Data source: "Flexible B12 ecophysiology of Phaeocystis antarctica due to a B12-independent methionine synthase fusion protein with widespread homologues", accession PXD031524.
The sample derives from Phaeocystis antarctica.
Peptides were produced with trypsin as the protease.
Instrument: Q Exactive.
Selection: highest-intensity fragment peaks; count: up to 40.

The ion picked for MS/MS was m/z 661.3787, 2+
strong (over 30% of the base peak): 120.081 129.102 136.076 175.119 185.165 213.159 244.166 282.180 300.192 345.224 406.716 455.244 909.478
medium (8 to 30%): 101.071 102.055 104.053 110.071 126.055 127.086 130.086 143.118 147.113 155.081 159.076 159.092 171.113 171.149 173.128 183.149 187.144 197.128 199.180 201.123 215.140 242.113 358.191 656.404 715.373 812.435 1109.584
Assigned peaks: 175.119 -> y1, 345.224 -> y3, 715.373 -> y7, 358.191 -> y7++, 406.716 -> y8++, 909.478 -> y9, 455.244 -> y9++, 1109.584 -> y11, 213.159 -> b2, 300.192 -> b3, 282.180 -> b3-H2O, 185.165 -> a2, 143.118 -> int. GI-CO, 159.076 -> int. SA, 171.113 -> int. GI, 173.128 -> int. SL-CO, 201.123 -> int. SL
Top hit: LVSLPPPSADGIR
Reliability: 99%
Molecular formula: C59H100N16O18
Precursor neutral mass: 1320.743 Da
Residues the ladder does not order: L1-V2, P7-D10, G11-I12